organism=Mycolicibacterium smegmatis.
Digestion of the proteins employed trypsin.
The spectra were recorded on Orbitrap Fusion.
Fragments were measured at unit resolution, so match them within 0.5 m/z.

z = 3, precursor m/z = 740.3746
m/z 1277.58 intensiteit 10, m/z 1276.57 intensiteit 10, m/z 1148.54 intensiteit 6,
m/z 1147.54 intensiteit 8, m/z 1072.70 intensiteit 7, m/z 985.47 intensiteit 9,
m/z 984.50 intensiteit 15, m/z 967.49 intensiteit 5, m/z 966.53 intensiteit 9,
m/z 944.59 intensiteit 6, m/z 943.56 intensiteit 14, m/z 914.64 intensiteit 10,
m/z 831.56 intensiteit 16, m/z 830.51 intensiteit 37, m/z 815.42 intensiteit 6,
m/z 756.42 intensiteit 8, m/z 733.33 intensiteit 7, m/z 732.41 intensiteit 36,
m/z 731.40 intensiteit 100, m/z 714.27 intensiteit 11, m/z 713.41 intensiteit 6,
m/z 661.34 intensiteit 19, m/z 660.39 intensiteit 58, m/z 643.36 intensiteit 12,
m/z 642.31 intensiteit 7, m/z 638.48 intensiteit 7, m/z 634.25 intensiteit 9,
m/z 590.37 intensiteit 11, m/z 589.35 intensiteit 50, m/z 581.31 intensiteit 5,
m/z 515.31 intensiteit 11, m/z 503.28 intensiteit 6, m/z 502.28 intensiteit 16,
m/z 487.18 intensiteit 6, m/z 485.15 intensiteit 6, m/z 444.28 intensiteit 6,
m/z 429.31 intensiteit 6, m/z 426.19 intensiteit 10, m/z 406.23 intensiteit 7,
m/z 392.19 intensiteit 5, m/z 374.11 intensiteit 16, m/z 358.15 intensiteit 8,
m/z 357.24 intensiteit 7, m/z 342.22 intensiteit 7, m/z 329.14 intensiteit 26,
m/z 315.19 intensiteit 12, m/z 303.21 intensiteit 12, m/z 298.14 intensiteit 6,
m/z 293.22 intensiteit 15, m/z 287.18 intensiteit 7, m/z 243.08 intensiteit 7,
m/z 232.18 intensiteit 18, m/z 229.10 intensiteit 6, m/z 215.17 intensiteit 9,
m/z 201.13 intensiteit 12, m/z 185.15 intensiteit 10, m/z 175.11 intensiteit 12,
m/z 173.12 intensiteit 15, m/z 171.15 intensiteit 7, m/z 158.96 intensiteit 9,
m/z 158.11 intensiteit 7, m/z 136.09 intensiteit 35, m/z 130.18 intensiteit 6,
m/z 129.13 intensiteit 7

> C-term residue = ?
R, arginine.

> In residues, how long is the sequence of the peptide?
Residue count: 20.

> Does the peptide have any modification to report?
No modification to report.

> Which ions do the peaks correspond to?
y1 at 175.11; y2 at 232.18; y3 at 303.21; y4 at 374.11; y5 at 502.28; y6 at 589.35; y7 at 660.39; y8 at 731.40; y9 at 830.51; y10 at 943.56; y11 at 1072.70; b2 at 201.13; b3 at 329.14; b4 at 515.31; b5 at 643.36; b6 at 756.42; b8 at 984.50; b9 at 1147.54; b10 at 1276.57; y1-NH3 at 158.11; y2-NH3 at 215.17; y4-NH3 at 357.24; y7-H2O at 642.31; y8-H2O at 713.41; b8-H2O at 966.53; b16-H2O²⁺ at 914.64; a2 at 173.12; Imm-Y at 136.09; y5 M+1 at 503.28; y6 M+1 at 590.37; y7 M+1 at 661.34; y9 M+1 at 831.56; y10 M+1 at 944.59; b8 M+1 at 985.47; b9 M+1 at 1148.54; b10 M+1 at 1277.58

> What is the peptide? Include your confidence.
AEQWQLDLYELVAASQAAGR
Chance of being right: 99%

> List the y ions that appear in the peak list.
y1, y2, y3, y4, y5, y6, y7, y8, y9, y10 and y11.